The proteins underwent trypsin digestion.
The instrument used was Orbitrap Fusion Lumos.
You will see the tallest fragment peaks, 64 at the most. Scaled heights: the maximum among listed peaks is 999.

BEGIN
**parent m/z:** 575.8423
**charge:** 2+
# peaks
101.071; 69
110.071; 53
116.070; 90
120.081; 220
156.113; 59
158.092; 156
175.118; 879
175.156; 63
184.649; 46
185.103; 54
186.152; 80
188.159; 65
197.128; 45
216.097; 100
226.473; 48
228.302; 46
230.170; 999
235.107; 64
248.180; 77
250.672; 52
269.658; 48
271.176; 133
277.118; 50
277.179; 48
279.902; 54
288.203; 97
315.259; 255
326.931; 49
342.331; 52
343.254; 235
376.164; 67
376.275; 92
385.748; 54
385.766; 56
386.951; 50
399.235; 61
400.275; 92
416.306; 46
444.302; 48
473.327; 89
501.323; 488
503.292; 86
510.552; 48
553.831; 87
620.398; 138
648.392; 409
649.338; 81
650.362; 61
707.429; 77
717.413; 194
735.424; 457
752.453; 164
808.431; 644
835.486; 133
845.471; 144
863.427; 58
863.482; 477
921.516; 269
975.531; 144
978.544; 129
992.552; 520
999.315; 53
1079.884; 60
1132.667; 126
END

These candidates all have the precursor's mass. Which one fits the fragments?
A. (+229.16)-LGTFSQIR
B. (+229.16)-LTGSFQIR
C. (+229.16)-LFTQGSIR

A. Matches among the b and y ions: 11 for A, 9 for B and 5 for C.

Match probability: 99%
Annotated peaks: {"101.071": "Imm-Q", "120.081": "Imm-F", "158.092": "y1-17", "175.118": "y1", "216.097": "internal SQ", "230.170": "tag ion", "235.107": "internal FS", "271.176": "y2-17", "288.203": "y2", "315.259": "a1", "343.254": "b1", "399.235": "y3-17", "400.275": "b2", "473.327": "a3", "501.323": "b3", "503.292": "y4", "620.398": "a4", "648.392": "b4", "650.362": "y5", "707.429": "a5", "717.413": "b5-18", "735.424": "b5", "808.431": "y7", "835.486": "a6", "845.471": "b6-18", "863.482": "b6"}